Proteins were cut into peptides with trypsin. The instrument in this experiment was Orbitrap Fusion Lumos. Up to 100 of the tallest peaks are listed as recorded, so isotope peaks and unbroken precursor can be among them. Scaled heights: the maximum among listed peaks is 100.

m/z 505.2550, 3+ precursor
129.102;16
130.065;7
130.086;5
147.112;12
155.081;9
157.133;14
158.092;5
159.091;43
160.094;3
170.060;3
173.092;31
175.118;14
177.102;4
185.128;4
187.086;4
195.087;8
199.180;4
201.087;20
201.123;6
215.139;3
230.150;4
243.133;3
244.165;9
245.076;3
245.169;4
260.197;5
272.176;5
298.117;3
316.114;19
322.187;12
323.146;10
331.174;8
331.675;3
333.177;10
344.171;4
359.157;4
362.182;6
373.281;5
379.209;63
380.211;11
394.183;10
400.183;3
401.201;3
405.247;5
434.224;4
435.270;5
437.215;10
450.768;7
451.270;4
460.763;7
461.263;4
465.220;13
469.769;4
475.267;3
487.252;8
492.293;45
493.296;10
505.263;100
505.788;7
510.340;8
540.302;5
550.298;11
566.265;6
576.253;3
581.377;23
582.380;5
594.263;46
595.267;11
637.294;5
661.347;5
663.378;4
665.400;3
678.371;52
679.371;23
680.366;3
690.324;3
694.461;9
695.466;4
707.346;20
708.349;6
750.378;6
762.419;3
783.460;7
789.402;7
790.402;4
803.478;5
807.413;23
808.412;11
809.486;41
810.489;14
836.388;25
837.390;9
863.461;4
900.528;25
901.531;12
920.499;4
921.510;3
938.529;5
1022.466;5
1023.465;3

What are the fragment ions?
{"175.12": "y1 +R", "322.19": "y2 +F", "379.21": "y3 +G", "492.29": "y4 +L", "678.37": "y5 +W", "807.41": "y6 +E", "920.50": "y7 +I", "195.09": "b2 +GH", "323.15": "b3 +Q", "394.18": "b4 +A", "465.22": "b5 +A", "594.26": "b6 +E", "707.35": "b7 +I", "836.39": "b8 +E", "1022.47": "b9 +W", "158.09": "y1-NH3", "362.18": "y3-NH3", "475.27": "y4-NH3", "661.35": "y5-NH3", "331.17": "y5-NH3^2+", "789.40": "y6-H2O", "576.25": "b6-H2O", "690.32": "b7-NH3", "566.27": "a6", "173.09": "internal AE-CO", "201.09": "internal AE", "215.14": "internal EI-CO", "243.13": "internal EI", "400.18": "internal QAAE", "159.09": "W immonium", "160.09": "W immonium isotope", "331.68": "y5-NH3^2+ isotope", "380.21": "y3 isotope", "493.30": "y4 isotope", "595.27": "b6 isotope", "679.37": "y5 isotope", "708.35": "b7 isotope", "790.40": "y6-H2O isotope", "808.41": "y6 isotope", "837.39": "b8 isotope", "1023.47": "b9 isotope"}

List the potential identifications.
GHQAAEIEWLGFR (prob. 0.99)

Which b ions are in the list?
b2, b3, b4, b5, b6, b7, b8 and b9.

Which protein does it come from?
Ermin (ERMN, Q8TAM6), residues 151 to 163.

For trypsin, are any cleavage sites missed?
Missed sites: 0.

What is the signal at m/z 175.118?
The peak at m/z 175.118 is the ion y1, which here means the last residue (R), charge 1+.